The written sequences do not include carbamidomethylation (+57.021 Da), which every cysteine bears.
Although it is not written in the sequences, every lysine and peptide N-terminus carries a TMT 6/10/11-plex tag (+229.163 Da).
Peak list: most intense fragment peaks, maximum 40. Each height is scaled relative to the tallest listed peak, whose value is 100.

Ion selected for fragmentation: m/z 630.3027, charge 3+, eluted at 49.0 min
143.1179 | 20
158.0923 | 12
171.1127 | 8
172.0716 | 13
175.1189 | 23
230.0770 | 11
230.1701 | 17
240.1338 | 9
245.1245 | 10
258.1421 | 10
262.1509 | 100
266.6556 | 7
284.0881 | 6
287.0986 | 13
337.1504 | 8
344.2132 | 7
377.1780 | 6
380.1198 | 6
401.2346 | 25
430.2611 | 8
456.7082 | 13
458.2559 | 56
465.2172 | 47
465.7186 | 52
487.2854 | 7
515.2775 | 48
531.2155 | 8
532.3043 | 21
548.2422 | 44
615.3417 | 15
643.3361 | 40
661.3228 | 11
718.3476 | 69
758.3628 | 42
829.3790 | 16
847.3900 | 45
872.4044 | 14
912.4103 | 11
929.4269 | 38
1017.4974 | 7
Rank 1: GGGGGQDNGLEGLGNDSR
Certainty: confident
Mods: only the fixed ones; Formula: C71[13C]4H122N25[15N]O31; Theoretical neutral mass: 1887.8874 Da; Explained intensity: 79%; Backbone bonds with an ion: 15 of 17; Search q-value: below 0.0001; Protein: U1 small nuclear ribonucleoprotein 70 kDa (SNRNP70, P08621); Protein positions: 394-411; Organism: Homo sapiens; Neutral mass: 1887.886 Da
Assignments: GL-CO internal at 143.1179, y(1)-NH3 at 158.0923, GL internal at 171.1127, NG internal at 172.0716, y(1) at 175.1189, DN internal at 230.0770, tag ion at 230.1701, y(2)-NH3 at 245.1245, y(2) at 262.1509, DNG internal at 287.0986, b(2) at 344.2132, y(3) at 377.1780, b(3) at 401.2346, a(4) at 430.2611, b(4) at 458.2559, a(5) at 487.2854, b(5) at 515.2775, y(5)-NH3 at 531.2155, y(5) at 548.2422, a(6) at 615.3417, b(6) at 643.3361, y(6) at 661.3228, y(7) at 718.3476, b(7) at 758.3628, y(8)-H2O at 829.3790, y(8) at 847.3900, b(8) at 872.4044, b(9) at 929.4269, y(10) at 1017.4974

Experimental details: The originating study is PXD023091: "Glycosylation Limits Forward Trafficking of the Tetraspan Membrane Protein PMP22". Origin (species): Homo sapiens. The protein sample was treated with trypsin for digestion. Method used for fragmentation: HCD.